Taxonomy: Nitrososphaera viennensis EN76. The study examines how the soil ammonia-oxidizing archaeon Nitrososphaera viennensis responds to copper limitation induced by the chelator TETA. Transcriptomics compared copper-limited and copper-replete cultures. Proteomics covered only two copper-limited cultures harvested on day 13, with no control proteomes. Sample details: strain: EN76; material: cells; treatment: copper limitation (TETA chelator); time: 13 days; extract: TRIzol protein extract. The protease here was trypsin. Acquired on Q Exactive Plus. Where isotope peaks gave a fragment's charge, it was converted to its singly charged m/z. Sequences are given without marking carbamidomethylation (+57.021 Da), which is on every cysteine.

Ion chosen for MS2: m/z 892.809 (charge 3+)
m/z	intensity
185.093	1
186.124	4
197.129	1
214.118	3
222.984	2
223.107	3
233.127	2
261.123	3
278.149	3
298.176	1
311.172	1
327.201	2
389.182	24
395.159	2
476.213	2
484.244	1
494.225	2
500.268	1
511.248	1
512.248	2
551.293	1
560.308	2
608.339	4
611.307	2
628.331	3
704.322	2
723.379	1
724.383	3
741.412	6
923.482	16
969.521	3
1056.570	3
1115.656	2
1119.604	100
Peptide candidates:
1. QEATVVLLDSPYQIPVTVDANYLK	0.90
Calculated mass: 2675.4058 Da; Bonds covered: 7 of 23; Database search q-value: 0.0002; Protein match: Transcription elongation factor Spt5 (nusG, A0A060HBV1); Taxon: Nitrososphaera viennensis; Observed mass: 2675.405 Da; Order not fixed by the main ion series: Q1-V6, L8-D9, P11-I14, P15-V16, T17-D19, A20-K24
Explained peaks: 1119.604 [y10+], 389.182 [PYQ internal], 923.482 [y8+], 741.412 [b7+], 608.339 [y5+], 628.331 [b6+], 1056.570 [b10+], 724.383 [b7-NH3+], 969.521 [b9+], 261.123 [PY internal], 560.308 [y10++], 233.127 [PY-CO internal], 476.213 [SPYQ internal], 611.307 [b6-NH3+], 511.248 [b5-H2O+], 197.129 [PV internal], 298.176 [PVT internal], 551.293 [y10-H2O++], 185.093 [SP internal]